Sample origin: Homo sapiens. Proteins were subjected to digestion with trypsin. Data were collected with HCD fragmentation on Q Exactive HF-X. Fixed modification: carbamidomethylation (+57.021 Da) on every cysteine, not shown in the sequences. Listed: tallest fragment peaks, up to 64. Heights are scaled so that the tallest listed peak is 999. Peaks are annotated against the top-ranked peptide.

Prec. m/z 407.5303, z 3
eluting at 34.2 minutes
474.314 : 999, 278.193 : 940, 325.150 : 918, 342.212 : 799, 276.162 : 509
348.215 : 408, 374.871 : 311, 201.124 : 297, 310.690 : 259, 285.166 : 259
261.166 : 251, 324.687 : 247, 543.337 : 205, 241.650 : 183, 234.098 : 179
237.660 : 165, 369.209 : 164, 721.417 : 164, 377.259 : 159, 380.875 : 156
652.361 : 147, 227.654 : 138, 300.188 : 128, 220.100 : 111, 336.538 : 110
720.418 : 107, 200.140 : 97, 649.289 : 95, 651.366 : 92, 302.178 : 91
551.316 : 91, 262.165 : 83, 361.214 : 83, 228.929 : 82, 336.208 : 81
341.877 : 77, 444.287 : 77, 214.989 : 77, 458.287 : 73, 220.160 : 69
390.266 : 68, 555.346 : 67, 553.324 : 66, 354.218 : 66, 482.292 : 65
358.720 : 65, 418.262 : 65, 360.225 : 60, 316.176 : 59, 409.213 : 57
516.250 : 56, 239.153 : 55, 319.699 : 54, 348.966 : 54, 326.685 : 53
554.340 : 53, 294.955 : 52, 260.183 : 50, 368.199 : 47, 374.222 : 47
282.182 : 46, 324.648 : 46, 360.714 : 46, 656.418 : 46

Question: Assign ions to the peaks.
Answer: y2 = 278.193; y3 = 377.259; y4 = 474.314; y4^2+ = 237.660; b2 = 300.188; b3^2+ = 234.098; y2-H2O = 260.183; y2-NH3 = 261.166; y5-H3PO4 = 543.337; y6-H3PO4 = 656.418; b3-H3PO4 = 369.209; b4-H3PO4 = 482.292; b4-H3PO4^2+ = 241.650; b5-H3PO4 = 649.289; b5-H3PO4^2+ = 325.150; prec-H3PO4^3+ = 374.871

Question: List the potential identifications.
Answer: HR[+6.0201]S[+79.9663]LS[+79.9663]PVPR[+6.0201], 0.99

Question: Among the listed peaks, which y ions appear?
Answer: y2, y3 and y4.